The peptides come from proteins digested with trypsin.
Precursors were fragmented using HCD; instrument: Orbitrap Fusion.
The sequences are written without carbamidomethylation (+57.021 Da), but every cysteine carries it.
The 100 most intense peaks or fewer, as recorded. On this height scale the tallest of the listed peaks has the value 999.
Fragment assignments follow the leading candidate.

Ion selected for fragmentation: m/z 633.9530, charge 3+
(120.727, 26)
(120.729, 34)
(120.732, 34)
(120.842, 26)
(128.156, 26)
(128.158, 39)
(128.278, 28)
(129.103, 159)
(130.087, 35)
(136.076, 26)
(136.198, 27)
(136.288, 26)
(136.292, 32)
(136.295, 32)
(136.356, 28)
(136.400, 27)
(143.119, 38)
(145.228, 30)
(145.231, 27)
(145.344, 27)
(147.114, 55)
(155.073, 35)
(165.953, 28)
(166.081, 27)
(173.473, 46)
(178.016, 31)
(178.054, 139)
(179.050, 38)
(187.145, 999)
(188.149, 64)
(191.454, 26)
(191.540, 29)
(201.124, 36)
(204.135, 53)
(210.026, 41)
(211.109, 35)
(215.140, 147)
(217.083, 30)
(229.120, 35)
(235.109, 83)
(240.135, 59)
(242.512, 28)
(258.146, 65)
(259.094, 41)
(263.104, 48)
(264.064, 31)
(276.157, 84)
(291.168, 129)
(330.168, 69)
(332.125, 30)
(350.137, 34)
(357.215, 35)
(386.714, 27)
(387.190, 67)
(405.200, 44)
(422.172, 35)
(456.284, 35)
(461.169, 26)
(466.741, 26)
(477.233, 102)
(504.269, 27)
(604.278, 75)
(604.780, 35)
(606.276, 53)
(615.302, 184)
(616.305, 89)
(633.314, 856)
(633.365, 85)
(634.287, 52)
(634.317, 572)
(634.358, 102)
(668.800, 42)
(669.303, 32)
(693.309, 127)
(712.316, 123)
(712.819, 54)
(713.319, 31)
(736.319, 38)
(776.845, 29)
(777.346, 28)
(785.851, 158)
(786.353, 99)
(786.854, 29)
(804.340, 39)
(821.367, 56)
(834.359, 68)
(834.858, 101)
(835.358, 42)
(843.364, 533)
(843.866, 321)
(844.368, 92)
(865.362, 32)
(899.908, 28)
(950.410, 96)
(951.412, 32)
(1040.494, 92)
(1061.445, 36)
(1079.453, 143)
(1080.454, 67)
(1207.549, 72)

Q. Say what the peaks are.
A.
| m/z | ion |
|---|---|
| 147.114 | y1 |
| 204.135 | y2 |
| 291.168 | y3 |
| 606.276 | y6 |
| 821.367 | y8 |
| 950.410 | y9 |
| 1079.453 | y10 |
| 668.800 | y12++ |
| 785.851 | y14++ |
| 843.364 | y15++ |
| 899.908 | y16++ |
| 215.140 | b2 |
| 330.168 | b3 |
| 477.233 | b4 |
| 693.309 | b6 |
| 1207.549 | b10 |
| 604.278 | b10++ |
| 712.316 | b12++ |
| 129.103 | y1-H2O |
| 130.087 | y1-NH3 |
| 804.340 | y8-NH3 |
| 1061.445 | y10-H2O |
| 776.845 | y14-H2O++ |
| 834.359 | y15-H2O++ |
| 834.858 | y15-NH3++ |
| 187.145 | a2 |
| 201.124 | ID-CO internal |
| 217.083 | SE internal |
| 229.120 | ID internal |
| 235.109 | FS internal |
| 240.135 | EK-H2O internal |
| 258.146 | EK internal |
| 259.094 | EE internal |
| 263.104 | DF internal |
| 332.125 | DFS-H2O internal |
| 350.137 | DFS internal |
| 387.190 | EKE internal |
| 188.149 | a2 13C |
| 604.780 | b10++ 13C |
| 669.303 | y12++ 13C |
| 712.819 | b12++ 13C |
| 713.319 | b12++ 13C2 |
| 777.346 | y14-H2O++ 13C |
| 786.353 | y14++ 13C |
| 786.854 | y14++ 13C2 |
| 835.358 | y15-NH3++ 13C |
| 843.866 | y15++ 13C |
| 844.368 | y15++ 13C2 |
| 951.412 | y9 13C |
| 1080.454 | y10 13C |

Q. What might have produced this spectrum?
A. TIDFSEKEEQSEGESGK 0.99

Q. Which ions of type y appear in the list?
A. y1, y2, y3, y6, y8, y9, y10, y12, y14, y15 and y16.

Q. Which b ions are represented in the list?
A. b2, b3, b4, b6, b10 and b12.